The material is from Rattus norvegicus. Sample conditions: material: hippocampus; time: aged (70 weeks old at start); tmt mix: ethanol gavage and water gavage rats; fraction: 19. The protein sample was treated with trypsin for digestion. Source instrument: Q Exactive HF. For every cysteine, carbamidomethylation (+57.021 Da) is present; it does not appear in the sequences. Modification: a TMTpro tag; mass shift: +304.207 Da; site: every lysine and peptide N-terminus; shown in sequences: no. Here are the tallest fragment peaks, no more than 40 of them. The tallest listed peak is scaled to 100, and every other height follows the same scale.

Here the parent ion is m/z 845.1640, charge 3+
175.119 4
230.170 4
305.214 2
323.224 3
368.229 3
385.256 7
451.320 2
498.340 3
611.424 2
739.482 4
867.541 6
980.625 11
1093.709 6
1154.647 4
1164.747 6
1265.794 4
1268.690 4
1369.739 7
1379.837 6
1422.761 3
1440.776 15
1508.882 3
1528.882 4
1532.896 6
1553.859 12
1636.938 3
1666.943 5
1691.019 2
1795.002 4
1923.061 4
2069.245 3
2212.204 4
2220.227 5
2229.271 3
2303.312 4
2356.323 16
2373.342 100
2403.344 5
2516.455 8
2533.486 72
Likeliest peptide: CKQENTAILQQLLPLR
Match probability: 99%
Molecular formula: C99[13C]14H195N27[15N]4O31S
Calculated mass: 2532.4707 Da
Precursor error: -0.2 ppm
Intensity explained: 56%
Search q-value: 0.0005
From protein: Neurolysin, mitochondrial (Nln, P42676)
Species: Rattus norvegicus
Annotated peaks:
| m/z | ion |
|---|---|
| 175.119 | y1 |
| 305.214 | tag ion |
| 368.229 | y3-17 |
| 385.256 | y3 |
| 498.340 | y4 |
| 611.424 | y5 |
| 739.482 | y6 |
| 867.541 | y7 |
| 980.625 | y8 |
| 1093.709 | y9 |
| 1154.647 | b4 |
| 1164.747 | y10 |
| 1265.794 | y11 |
| 1268.690 | b5 |
| 1369.739 | b6 |
| 1379.837 | y12 |
| 1422.761 | b7-18 |
| 1440.776 | b7 |
| 1508.882 | y13 |
| 1553.859 | b8 |
| 1636.938 | y14 |
| 1666.943 | b9 |
| 1795.002 | b10 |
| 1923.061 | b11 |
| 2069.245 | y15 |
| 2229.271 | b14-17 |
| 2533.486 | precursor |